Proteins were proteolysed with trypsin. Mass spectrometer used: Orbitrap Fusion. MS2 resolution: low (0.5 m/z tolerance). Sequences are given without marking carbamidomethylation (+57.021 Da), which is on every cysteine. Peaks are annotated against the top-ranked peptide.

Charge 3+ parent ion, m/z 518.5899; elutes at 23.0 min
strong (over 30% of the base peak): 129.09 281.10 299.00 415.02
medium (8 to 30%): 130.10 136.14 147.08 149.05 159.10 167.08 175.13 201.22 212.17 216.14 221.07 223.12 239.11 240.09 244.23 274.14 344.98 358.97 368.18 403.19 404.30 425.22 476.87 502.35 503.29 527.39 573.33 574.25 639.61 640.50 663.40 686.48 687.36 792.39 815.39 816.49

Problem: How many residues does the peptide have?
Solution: Number of residues: 13.

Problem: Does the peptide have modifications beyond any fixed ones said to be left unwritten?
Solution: Nope.

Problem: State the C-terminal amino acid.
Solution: Arginine (R).

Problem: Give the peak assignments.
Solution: 175.13 (y1) | 274.14 (y2) | 403.19 (y3) | 502.35 (y4) | 573.33 (y5) | 686.48 (y6) | 815.39 (y7) | 476.87 (y8++) | 527.39 (y9++) | 240.09 (b2-H2O) | 368.18 (b3-H2O) | 687.36 (y6 13C)

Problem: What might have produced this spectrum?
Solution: EQQDTHELAVEVR (near certain, 99%)